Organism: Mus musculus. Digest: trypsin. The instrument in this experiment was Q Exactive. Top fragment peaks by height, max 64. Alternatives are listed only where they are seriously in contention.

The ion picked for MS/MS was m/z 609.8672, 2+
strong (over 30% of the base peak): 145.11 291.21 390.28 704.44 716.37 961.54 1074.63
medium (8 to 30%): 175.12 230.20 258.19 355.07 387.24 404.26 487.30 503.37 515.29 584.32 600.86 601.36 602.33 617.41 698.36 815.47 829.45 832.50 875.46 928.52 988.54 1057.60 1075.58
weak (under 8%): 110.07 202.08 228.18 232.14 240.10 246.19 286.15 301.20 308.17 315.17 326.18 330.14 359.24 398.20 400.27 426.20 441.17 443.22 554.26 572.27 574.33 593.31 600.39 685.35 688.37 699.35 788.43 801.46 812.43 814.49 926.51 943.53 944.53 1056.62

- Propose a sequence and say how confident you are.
  [iTRAQ4plex]-LEQSNIVK[iTRAQ4plex] (confidence 0.99)

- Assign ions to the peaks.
  145.11 tag ion; 202.08 internal SN; 230.20 a1; 258.19 b1; 291.21 y1; 315.17 internal SNI; 330.14 internal QSN; 359.24 a2; 387.24 b2; 390.28 y2; 443.22 internal QSNI; 487.30 a3; 503.37 y3; 515.29 b3; 574.33 a4; 584.32 b4-H2O; 600.39 y4-NH3; 600.86 precursor-H2O 2+; 601.36 precursor-NH3 2+; 602.33 b4; 617.41 y4; 688.37 a5; 698.36 b5-H2O; 699.35 b5-NH3; 704.44 y5; 716.37 b5; 801.46 a6; 812.43 b6-NH3; 814.49 y6-H2O; 815.47 y6-NH3; 829.45 b6; 832.50 y6; 928.52 b7; 943.53 y7-H2O; 944.53 y7-NH3; 961.54 y7

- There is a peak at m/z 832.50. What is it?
  m/z 832.50 = y6; the last 6 residues (QSNIVK), charge 1+.

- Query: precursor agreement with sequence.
  The deviation from the calculated m/z of 609.8684 is -2.0 ppm.